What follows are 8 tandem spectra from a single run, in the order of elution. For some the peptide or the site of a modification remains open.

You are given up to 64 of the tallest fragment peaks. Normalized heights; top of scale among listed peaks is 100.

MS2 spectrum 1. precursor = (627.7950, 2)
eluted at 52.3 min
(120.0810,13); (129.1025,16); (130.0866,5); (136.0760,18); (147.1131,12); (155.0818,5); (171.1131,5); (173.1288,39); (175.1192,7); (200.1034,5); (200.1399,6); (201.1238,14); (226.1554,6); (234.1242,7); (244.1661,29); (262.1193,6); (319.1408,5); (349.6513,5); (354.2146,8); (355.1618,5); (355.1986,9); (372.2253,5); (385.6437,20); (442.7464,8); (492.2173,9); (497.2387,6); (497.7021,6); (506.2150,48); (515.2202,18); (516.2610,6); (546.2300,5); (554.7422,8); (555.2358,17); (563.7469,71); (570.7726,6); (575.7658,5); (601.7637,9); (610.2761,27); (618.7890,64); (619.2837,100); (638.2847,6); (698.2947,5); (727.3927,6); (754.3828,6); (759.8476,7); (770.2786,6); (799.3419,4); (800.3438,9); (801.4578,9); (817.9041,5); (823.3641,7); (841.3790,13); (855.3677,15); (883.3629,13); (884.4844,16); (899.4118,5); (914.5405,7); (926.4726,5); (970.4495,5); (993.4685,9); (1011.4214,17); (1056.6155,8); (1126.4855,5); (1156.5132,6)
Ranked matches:
* NFGIGQDIQPK with a calcium ion in place of two protons (+37.947 Da); the site is not settled [high]
Observed mass: 1253.575 Da
Fragment annotation: 120.0810 [imm. F], 129.1025 [y1-H2O], 130.0866 [y1-NH3], 147.1131 [y1], 226.1554 [y2-H2O], 234.1242 [a2], 244.1661 [y2], 262.1193 [b2], 319.1408 [b3], 354.2146 [y3-H2O], 355.1986 [y3-NH3], 372.2253 [y3], 497.2387 [y9++], 570.7726 [y10++], 618.7890 [p-H2O++], 619.2837 [p-NH3++], 638.2847 [y5], 770.2786 [b7], 823.3641 [y7], 855.3677 [a8], 883.3629 [b8], 993.4685 [y9], 1011.4214 [b9]

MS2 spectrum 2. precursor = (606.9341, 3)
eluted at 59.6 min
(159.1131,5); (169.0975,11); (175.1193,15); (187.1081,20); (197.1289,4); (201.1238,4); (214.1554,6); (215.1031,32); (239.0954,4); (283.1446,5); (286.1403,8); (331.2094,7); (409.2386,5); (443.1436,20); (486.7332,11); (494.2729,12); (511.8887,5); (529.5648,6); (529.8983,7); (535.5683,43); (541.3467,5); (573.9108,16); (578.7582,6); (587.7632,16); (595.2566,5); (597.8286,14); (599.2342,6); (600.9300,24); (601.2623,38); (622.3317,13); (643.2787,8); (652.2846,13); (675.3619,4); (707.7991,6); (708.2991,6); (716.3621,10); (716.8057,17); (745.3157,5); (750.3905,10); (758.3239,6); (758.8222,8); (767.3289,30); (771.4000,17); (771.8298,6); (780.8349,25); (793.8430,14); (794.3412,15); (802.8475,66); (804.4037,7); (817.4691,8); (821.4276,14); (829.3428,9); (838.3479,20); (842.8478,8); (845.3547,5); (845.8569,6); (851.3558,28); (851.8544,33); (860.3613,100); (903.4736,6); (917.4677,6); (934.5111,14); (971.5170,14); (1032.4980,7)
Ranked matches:
* VDATEESDLAQQYGVR, carrying a calcium ion in place of two protons (+37.947 Da) at an undetermined site [high]
Observed mass: 1817.780 Da
Fragment annotation: 175.1193 [y1], 187.1081 [a2], 215.1031 [b2], 286.1403 [b3], 331.2094 [y3], 494.2729 [y4], 511.8887 [y13+++], 535.5683 [y14+++], 573.9108 [y15+++], 578.7582 [y10-H2O++], 587.7632 [y10++], 600.9300 [p-H2O+++], 601.2623 [p-NH3+++], 622.3317 [y5], 643.2787 [y11-H2O++], 652.2846 [y11++], 707.7991 [y12-H2O++], 708.2991 [y12-NH3++], 716.8057 [y12++], 750.3905 [y6], 758.3239 [y13-H2O++], 758.8222 [y13-NH3++], 767.3289 [y13++], 793.8430 [y14-H2O++], 794.3412 [y14-NH3++], 802.8475 [y14++], 804.4037 [y7-NH3], 821.4276 [y7], 851.3558 [y15-H2O++], 851.8544 [y15-NH3++], 860.3613 [y15++], 934.5111 [y8]

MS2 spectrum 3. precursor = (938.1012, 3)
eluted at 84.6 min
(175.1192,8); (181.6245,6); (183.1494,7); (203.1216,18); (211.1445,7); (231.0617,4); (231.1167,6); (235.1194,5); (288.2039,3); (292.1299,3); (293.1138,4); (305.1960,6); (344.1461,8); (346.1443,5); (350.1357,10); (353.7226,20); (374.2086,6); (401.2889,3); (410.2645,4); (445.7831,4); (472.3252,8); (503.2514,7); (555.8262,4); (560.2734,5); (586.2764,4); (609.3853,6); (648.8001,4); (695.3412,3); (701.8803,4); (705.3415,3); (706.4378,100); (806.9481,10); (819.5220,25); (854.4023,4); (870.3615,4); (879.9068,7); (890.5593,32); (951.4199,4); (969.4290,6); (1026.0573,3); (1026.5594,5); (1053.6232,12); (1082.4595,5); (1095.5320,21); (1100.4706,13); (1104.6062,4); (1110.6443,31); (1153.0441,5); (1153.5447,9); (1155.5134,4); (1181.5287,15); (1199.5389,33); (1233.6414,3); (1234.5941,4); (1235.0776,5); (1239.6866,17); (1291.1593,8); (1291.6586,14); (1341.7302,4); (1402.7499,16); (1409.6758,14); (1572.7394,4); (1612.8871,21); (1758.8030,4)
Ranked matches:
* DDLYDPSYQDEEGPPPKLEYVWR at M+1 [high]
Observed mass: 2811.282 Da (M+1 peak) | Order not shown by the fragments: P6-E12, G13-W22
Fragment annotation: 175.1192 [y1], 231.0617 [b2], 344.1461 [b3], 1095.5320 [y18++], 1153.0441 [y19++], 1153.5447 [y19++ 13C], 1341.7302 [y11]

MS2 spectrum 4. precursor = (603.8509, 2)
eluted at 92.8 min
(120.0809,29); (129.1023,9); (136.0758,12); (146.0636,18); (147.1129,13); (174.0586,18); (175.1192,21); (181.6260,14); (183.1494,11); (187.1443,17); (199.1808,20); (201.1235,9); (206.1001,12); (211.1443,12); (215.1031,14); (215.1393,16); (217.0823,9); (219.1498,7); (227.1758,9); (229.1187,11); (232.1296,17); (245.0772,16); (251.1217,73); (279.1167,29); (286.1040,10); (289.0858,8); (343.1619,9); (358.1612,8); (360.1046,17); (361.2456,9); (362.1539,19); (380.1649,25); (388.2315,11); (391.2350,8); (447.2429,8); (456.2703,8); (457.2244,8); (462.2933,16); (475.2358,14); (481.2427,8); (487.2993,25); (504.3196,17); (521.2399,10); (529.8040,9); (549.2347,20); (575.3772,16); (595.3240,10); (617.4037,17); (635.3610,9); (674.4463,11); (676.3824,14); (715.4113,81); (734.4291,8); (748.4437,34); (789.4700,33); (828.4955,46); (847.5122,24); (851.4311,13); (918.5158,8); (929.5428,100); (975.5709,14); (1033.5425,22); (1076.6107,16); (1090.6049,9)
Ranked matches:
* IPPPVIMVQNV [high]
Observed mass: 1205.687 Da | Termini: one end was not made by the enzyme | Order not shown by the fragments: I1-P2, P3-V5, N10-V11
Fragment annotation: 183.1494 [a2], 211.1443 [b2], 215.1031 [y2-NH3], 232.1296 [y2], 343.1619 [y3-NH3], 504.3196 [b5], 617.4037 [b6], 748.4437 [b7], 847.5122 [b8], 975.5709 [b9]

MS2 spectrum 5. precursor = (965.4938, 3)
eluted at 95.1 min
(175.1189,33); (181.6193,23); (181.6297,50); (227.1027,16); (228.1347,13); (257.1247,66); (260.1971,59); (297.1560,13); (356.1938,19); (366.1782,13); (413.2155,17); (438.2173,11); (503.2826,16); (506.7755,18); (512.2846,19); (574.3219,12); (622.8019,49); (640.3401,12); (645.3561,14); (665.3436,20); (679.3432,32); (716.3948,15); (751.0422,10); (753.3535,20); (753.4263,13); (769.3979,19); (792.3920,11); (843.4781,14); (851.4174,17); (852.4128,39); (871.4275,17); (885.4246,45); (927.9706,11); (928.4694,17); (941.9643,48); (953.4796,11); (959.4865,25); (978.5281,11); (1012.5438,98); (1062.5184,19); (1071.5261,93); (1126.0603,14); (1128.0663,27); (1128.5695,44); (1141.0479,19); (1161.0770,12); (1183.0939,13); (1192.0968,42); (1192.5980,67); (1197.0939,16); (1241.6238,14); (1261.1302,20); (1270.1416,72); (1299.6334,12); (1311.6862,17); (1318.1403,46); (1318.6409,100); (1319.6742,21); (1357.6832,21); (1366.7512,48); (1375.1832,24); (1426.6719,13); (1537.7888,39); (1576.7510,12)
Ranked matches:
* AGQVGVQLPEVQLPEGELPAQAAAGADLK with a calcium ion in place of two protons (+37.947 Da) (unlocalised) [high]
Observed mass: 2893.460 Da
Fragment annotation: 227.1027 [int(PE)], 228.1347 [int(QV)], 257.1247 [b3], 260.1971 [y2], 297.1560 [int(PAQ)], 356.1938 [b4], 413.2155 [b5], 503.2826 [y5], 506.7755 [y11++], 512.2846 [b6], 574.3219 [y6], 640.3401 [b7], 645.3561 [y7], 716.3948 [y8], 753.4263 [b8], 769.3979 [y16++], 959.4865 [p-H2O+++], 1012.5438 [y11], 1062.5184 [y21-H2O++], 1071.5261 [y21++], 1128.0663 [y22++], 1128.5695 [y22++ 13C], 1183.0939 [y23-H2O++], 1192.0968 [y23++], 1192.5980 [y23++ 13C], 1241.6238 [y24++], 1261.1302 [y25-H2O++], 1270.1416 [y25++], 1311.6862 [y14], 1319.6742 [y26++], 1357.6832 [b13], 1375.1832 [y27-NH3++], 1537.7888 [y16]

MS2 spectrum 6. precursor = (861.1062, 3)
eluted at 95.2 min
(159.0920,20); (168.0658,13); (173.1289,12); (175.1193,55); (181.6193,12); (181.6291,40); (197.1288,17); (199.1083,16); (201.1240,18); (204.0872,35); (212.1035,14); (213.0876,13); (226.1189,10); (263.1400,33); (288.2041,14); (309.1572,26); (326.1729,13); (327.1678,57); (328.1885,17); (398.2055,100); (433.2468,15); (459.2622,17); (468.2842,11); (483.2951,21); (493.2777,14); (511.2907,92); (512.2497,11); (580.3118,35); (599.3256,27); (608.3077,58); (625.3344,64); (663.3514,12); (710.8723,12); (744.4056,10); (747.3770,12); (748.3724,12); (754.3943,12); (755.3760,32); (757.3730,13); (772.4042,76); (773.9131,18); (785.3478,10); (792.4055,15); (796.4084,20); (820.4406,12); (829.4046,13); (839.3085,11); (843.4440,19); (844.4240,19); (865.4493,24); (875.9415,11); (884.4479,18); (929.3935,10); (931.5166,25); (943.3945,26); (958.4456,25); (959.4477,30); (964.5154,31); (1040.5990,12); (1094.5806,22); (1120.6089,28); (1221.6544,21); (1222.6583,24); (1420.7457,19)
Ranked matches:
* LASNLQWPSYPTQYSELQVDIK at M+1 [low]
Observed mass: 2580.297 Da (M+1 peak)
Fragment annotation: 159.0920 [imm. W], 710.8723 [y12++], 792.4055 [y13++], 796.4084 [b7-NH3], 875.9415 [y15-NH3++], 884.4479 [y15++], 931.5166 [y8], 1094.5806 [y9], 1420.7457 [y12]

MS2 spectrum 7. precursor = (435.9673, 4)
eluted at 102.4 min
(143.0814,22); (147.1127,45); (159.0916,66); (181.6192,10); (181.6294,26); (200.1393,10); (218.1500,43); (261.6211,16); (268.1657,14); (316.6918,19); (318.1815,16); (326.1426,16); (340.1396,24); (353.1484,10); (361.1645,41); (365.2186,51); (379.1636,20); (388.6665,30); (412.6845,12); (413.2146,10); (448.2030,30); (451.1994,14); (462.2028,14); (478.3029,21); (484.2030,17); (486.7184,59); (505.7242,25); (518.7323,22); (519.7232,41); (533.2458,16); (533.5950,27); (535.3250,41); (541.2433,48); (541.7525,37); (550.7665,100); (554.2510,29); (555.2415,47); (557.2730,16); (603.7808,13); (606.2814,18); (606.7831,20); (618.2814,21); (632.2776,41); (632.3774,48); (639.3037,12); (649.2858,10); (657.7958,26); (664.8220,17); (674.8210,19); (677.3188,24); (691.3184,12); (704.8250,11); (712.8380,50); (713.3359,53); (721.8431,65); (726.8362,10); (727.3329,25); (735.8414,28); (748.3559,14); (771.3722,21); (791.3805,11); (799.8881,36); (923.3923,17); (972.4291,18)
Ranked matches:
* AAGVNVEPFWPGLFAK with a calcium ion in place of two protons (+37.947 Da); the site is not settled [high]
Observed mass: 1739.840 Da
Fragment annotation: 143.0814 [b2], 147.1127 [y1], 159.0916 [imm. W], 200.1393 [y2-H2O], 218.1500 [y2], 268.1657 [y5++], 316.6918 [y6++], 318.1815 [int(GLF)], 365.2186 [y3], 413.2146 [b5], 478.3029 [y4], 535.3250 [y5], 606.2814 [y10-H2O++], 606.7831 [y10-H2O++ 13C], 632.3774 [y6], 664.8220 [y11++], 712.8380 [y12-H2O++], 713.3359 [y12-NH3++], 721.8431 [y12++], 771.3722 [y13++], 791.3805 [y14-NH3++], 799.8881 [y14++], 923.3923 [b9]

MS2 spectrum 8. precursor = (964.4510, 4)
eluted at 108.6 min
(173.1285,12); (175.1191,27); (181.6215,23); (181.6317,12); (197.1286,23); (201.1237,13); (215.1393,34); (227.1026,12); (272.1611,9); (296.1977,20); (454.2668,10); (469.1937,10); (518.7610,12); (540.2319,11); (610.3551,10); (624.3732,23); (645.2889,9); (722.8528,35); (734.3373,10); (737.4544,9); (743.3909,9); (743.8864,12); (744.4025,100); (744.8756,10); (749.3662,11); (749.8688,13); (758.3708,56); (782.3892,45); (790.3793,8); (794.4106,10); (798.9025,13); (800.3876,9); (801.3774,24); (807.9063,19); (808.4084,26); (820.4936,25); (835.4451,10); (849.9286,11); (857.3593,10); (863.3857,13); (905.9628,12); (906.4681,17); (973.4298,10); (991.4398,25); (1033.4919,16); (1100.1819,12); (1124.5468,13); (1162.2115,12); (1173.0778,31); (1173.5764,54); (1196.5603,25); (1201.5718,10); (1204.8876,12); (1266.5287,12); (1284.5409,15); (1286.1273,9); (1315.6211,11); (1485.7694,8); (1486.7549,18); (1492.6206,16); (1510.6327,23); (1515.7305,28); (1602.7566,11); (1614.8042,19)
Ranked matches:
* EIEDAAQFATADPEPPLEELGYHIYSSDPPFEVR + a sodium ion in place of a proton (+21.982 Da) (site open) [low]
Observed mass: 3853.775 Da
Fragment annotation: 175.1191 [y1], 215.1393 [a2], 744.4025 [y6], 782.3892 [y20+++], 1033.4919 [y9], 1124.5468 [y19++], 1173.0778 [y20++], 1173.5764 [y20++ 13C], 1196.5603 [y10], 1204.8876 [y32+++], 1266.5287 [b12-H2O], 1284.5409 [b12], 1286.1273 [y22++], 1492.6206 [b14-H2O], 1510.6327 [b14], 1602.7566 [y28++]

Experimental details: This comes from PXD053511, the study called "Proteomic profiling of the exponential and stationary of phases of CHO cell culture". The analysed material came from Cricetulus griseus. Sample details: strain: CHO-K1GS (non-antibody producing); material: cell pellet; medium: CD FortiCHO with 4 mM L-glutamine; treatment: cycloheximide before harvest; dose: 100 µg/ml for 5 min; time: 96 h (exponential phase). The proteins underwent trypsin digestion. Spectra were acquired by HCD fragmentation; the instrument was Orbitrap Eclipse.